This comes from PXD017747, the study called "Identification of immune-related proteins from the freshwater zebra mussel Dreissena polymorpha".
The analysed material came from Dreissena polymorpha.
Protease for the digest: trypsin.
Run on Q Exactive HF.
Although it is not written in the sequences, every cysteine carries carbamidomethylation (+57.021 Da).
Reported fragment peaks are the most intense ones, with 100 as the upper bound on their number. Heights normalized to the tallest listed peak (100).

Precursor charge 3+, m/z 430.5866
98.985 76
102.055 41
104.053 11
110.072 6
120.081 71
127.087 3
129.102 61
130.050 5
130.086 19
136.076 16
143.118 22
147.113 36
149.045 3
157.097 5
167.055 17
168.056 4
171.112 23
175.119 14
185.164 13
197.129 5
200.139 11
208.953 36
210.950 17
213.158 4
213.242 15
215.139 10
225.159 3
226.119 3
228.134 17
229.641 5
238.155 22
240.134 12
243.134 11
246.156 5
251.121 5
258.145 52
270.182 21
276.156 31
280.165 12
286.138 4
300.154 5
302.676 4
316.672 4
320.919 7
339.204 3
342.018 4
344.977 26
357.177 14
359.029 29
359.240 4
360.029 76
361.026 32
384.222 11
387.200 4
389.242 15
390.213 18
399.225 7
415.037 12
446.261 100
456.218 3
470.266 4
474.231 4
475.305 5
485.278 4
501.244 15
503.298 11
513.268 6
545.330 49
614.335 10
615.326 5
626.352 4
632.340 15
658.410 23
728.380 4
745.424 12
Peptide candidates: {"FKNIELVGLEK": "99%"}
Mods: none | Molecular formula: C60H100N14O17 | Precursor error: -0.9 ppm | From protein: Vitellogenin domain-containing protein (DPMN_192633, A0A9D4BFA6) | Protein positions: 863-873 | Residues whose order the peaks leave open: F1-N3
Peak annotations: 147.113 = y1; 276.156 = y2; 389.242 = y3; 446.261 = y4; 545.330 = y5; 658.410 = y6; 390.213 = b3; 503.298 = b4; 632.340 = b5; 316.672 = b5²⁺; 745.424 = b6; 129.102 = y1-H2O; 130.086 = y1-NH3; 258.145 = y2-H2O; 614.335 = b5-H2O; 475.305 = a4; 270.182 = internal LVG; 300.154 = internal GLE; 357.177 = internal NIE; 399.225 = internal ELVG; 102.055 = immonium E; 120.081 = immonium F